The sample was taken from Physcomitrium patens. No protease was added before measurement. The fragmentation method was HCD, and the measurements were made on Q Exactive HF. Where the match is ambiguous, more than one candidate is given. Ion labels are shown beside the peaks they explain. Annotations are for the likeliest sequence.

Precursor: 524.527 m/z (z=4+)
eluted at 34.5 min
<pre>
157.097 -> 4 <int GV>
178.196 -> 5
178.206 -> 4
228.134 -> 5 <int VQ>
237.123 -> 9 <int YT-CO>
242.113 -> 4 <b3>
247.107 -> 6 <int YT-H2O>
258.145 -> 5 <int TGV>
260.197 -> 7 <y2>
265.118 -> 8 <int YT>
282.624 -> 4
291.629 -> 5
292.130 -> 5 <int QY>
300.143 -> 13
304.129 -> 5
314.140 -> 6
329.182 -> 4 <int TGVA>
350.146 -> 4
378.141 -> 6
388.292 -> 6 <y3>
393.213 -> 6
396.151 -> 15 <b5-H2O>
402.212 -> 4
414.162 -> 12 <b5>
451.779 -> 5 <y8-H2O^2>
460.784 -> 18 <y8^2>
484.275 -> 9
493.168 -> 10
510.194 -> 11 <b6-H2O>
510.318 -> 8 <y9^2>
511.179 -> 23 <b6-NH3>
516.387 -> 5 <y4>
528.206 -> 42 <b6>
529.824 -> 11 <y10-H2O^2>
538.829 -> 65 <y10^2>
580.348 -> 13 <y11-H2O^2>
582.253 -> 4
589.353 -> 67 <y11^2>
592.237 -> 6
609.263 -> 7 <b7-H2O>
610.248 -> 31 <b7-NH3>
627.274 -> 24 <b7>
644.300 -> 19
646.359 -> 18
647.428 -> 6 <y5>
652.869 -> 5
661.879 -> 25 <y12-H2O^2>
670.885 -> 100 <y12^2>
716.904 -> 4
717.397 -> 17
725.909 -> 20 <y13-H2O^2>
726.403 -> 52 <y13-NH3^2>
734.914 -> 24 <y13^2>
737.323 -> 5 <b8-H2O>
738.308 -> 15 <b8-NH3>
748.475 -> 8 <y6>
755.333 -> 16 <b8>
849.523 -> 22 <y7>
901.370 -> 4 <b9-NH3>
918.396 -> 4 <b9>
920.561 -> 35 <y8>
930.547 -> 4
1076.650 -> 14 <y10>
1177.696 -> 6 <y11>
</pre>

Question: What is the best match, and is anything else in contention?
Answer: GPSGDNVQYTGVATTMKKLK
Confidence: very strong, 98%

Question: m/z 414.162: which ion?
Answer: Identity of m/z 414.162: b5 - the first 5 residues (GPSGD), charge 1+.